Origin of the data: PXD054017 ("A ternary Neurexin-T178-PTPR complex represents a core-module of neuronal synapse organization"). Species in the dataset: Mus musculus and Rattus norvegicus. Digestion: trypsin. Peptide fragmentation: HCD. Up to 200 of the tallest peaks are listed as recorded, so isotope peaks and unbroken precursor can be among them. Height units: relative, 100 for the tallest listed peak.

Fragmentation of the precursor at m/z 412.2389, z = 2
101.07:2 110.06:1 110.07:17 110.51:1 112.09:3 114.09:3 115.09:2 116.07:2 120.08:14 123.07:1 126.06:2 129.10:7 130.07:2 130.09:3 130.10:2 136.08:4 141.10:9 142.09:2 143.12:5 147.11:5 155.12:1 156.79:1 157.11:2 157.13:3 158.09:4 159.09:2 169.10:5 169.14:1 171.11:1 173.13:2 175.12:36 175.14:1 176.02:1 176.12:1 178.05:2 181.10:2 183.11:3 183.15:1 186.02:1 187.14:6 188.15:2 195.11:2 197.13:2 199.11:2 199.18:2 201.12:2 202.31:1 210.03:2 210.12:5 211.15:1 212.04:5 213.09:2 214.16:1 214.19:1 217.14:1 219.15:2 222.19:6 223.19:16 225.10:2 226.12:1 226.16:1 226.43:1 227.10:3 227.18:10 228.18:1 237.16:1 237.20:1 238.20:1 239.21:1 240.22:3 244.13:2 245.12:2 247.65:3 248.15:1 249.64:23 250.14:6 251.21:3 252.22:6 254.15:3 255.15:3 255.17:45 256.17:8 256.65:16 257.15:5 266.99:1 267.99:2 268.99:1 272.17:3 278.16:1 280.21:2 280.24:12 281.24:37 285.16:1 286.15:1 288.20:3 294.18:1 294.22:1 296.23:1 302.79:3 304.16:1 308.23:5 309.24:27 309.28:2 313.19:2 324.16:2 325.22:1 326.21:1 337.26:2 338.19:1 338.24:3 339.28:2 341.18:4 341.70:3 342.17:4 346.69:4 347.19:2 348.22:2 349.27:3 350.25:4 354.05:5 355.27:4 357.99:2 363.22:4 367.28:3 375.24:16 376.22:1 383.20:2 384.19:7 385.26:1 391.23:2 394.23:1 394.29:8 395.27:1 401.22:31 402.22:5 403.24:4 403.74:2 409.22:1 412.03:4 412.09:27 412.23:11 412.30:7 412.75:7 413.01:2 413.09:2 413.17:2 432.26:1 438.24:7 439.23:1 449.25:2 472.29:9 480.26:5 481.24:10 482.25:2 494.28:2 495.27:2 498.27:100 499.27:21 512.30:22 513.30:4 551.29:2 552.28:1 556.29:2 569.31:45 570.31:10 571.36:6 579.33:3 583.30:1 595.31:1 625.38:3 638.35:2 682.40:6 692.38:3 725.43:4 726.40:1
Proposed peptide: (+27.99)-IIAPPER (85%)
Monoisotopic mass: 822.4600 Da | Matched intensity: 44% | Backbone bonds with an ion: 6 of 6 | Observed mass: 822.463 Da | Stretches of unproven order: none
Fragment annotation:
Imm-R-NH3: 112.09
a1+: 114.09
internal AP-CO: 141.10
b1+: 142.09
y1-H2O+: 157.11
y1-NH3+: 158.09
internal AP: 169.10
y1+: 175.12
y1+ isotope: 176.12
internal PP: 195.11
internal PE-CO: 199.11
internal PE: 227.10
a2+: 227.18
a2+ isotope: 228.18
b2-H2O+: 237.16
y4++: 249.64
y4++ isotope: 250.14
b2+: 255.17
b2+ isotope: 256.17
y5++: 285.16
y2-H2O+: 286.15
y2+: 304.16
internal PPE: 324.16
b3+: 326.21
y3-H2O+: 383.20
y3-NH3+: 384.19
y3+: 401.22
y3+ isotope: 402.22
precursor-H2O++: 403.24
precursor-H2O++ isotope: 403.74
y4-H2O+: 480.26
y4-NH3+: 481.24
y4+: 498.27
y4+ isotope: 499.27
y5-H2O+: 551.29
y5-NH3+: 552.28
y5+: 569.31
y5+ isotope: 570.31